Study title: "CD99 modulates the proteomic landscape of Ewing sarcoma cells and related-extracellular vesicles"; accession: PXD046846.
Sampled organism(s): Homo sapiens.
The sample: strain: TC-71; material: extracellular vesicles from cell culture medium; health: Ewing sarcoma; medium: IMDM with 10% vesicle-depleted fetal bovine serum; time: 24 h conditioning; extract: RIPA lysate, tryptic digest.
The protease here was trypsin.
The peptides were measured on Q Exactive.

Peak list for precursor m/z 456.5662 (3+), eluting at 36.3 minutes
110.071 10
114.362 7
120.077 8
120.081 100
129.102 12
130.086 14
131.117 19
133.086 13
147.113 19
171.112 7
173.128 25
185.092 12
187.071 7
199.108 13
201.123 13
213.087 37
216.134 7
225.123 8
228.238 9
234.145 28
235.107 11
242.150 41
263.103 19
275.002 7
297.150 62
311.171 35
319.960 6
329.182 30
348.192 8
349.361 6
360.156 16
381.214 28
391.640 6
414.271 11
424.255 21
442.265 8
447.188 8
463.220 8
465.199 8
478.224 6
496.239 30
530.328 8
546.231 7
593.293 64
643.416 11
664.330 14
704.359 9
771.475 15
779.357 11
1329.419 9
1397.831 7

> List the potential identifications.
LQSLFDAPDFSK [almost certain, 99%]

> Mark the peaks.
120.081 (Imm-F) | 593.293 (y5) | 297.150 (y5++) | 242.150 (b2) | 213.087 (int PD) | 311.171 (b3-H2O) | 496.239 (y4) | 329.182 (b3) | 381.214 (y3) | 234.145 (y2) | 173.128 (int SL-CO) | 424.255 (b4-H2O) | 263.103 (int FD) | 147.113 (y1) | 360.156 (int PDF) | 130.086 (y1-NH3) | 664.330 (y6) | 201.123 (int SL) | 129.102 (y1-H2O) | 185.092 (int PD-CO) | 414.271 (a4) | 235.107 (int FS) | 779.357 (y7) | 704.359 (b6) | 225.123 (b2-NH3) | 442.265 (b4) | 348.192 (int SLF) | 463.220 (int SLFD) | 447.188 (int PDFS) | 216.134 (y2-H2O) | 187.071 (int DA) | 478.224 (y4-H2O)